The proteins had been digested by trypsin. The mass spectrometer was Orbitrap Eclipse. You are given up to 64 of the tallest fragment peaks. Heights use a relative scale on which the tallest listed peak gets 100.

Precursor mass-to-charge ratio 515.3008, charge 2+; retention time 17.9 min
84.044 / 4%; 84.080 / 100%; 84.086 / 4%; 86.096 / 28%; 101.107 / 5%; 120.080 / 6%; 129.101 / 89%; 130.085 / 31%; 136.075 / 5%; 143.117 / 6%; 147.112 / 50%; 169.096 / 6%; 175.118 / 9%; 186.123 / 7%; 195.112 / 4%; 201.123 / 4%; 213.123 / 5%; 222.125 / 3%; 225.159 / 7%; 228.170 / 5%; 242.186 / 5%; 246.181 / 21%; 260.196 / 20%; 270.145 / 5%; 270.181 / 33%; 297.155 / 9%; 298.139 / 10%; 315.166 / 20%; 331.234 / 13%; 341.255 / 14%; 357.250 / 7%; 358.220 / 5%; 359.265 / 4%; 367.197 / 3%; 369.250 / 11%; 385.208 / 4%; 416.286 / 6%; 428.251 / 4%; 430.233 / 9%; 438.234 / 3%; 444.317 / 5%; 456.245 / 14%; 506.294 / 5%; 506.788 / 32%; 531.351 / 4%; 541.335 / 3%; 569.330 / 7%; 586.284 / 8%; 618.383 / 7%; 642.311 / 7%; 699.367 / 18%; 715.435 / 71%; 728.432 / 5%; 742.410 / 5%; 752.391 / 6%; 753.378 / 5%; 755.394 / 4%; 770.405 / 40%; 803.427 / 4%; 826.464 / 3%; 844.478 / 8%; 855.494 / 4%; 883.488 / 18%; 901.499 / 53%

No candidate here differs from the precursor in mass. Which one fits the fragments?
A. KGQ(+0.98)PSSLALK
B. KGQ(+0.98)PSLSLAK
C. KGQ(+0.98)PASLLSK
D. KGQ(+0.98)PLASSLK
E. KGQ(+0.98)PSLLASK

A, namely KGQ(+0.98)PSSLALK.

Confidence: 0.99
Peak identities:
- 147.112: y1
- 260.196: y2
- 331.234: y3
- 444.317: y4
- 531.351: y5
- 618.383: y6
- 715.435: y7
- 358.220: y7^2
- 844.478: y8
- 901.499: y9
- 186.123: b2
- 315.166: b3
- 586.284: b6
- 699.367: b7
- 770.405: b8
- 883.488: b9
- 129.101: y1-H2O
- 130.085: y1-NH3
- 242.186: y2-H2O
- 826.464: y8-H2O
- 169.096: b2-NH3
- 297.155: b3-H2O
- 298.139: b3-NH3
- 752.391: b8-H2O
- 753.378: b8-NH3
- 101.107: a1
- 742.410: a8
- 855.494: a9
- 506.294: precursor-H2O^2
- 506.788: precursor-NH3^2
- 201.123: SL internal
- 385.208: PSSL internal
- 456.245: PSSLA internal
- 569.330: PSSLAL internal
- 84.080: imm K-NH3
- 86.096: imm L/I